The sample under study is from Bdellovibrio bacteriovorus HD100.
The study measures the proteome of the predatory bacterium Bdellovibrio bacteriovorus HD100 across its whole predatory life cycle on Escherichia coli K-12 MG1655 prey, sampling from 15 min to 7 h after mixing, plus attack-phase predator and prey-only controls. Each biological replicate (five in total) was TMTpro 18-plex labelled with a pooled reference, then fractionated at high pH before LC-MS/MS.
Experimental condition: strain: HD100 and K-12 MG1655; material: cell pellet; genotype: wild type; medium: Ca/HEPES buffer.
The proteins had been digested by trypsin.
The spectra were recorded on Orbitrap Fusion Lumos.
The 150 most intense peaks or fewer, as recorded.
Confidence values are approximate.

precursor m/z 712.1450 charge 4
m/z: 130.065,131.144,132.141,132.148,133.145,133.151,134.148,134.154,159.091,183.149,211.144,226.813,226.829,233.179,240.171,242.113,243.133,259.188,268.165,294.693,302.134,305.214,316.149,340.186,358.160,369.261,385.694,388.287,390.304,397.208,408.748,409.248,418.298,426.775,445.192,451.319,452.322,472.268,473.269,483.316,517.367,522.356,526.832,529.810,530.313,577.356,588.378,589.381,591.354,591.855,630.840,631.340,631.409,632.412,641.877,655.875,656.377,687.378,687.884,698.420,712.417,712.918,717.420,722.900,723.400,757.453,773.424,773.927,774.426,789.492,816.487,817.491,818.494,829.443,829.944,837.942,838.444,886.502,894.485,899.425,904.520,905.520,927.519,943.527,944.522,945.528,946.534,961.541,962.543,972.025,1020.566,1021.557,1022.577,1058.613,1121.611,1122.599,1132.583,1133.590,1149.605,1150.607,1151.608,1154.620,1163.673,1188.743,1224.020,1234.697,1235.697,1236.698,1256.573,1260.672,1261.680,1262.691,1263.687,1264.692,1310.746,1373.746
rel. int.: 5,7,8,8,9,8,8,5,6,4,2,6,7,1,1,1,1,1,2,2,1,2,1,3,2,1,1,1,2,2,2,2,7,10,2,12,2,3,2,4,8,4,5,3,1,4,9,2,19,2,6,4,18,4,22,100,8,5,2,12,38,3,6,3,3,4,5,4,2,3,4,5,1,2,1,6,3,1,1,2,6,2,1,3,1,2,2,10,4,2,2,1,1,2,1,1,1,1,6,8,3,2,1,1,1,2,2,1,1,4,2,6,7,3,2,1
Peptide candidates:
#1 [+304.2071]-LVNWSGPLETAISDLEVEHK[+304.2071], secure
Mods: a TMTpro tag on the N-terminus and a TMTpro tag on K20; Elemental formula: C116[13C]14H207N27[15N]4O39; Precursor mass error: -0.3 ppm; Intensity explained: 43%; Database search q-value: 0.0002; Protein match: Valine--tRNA ligase (valS, Q6MQK8); Residues: 177-196; Observed mass: 2844.551 Da; Residues the ladder does not order: S13-D14
Peak annotations:
131.144  reporter
132.141  reporter
132.148  reporter
133.145  reporter
133.151  reporter
134.148  reporter
134.154  reporter
159.091  imm W
242.113  int. SGP
268.165  int. GPL
294.693  y2^2
302.134  int. ETA
305.214  whole tag
316.149  int. ISD
340.186  int. PLE
358.160  int. DLE
390.304  a1
397.208  int. GPLE
408.748  y4^2
418.298  b1
445.192  int. SDLE
451.319  y1
452.322  y1 isotope
517.367  b2
529.810  y6^2
530.313  y6^2 isotope
588.378  y2
589.381  y2 isotope
630.840  y8^2
631.340  y8^2 isotope
631.409  b3
632.412  b3 isotope
687.378  y9^2
687.884  y9^2 isotope
717.420  y3
722.900  y10^2
723.400  y10^2 isotope
773.424  y11^2
773.927  y11^2 isotope
774.426  y11^2 2nd isotope
789.492  a4
816.487  y4
817.491  b4
818.494  b4 isotope
837.942  y12^2
838.444  y12^2 isotope
886.502  b5-18
894.485  y13^2
904.520  b5
905.520  b5 isotope
927.519  y5-18
943.527  b6-18
945.528  y5
946.534  y5 isotope
961.541  b6
962.543  b6 isotope
1260.672  y8
1261.680  y8 isotope
1373.746  y9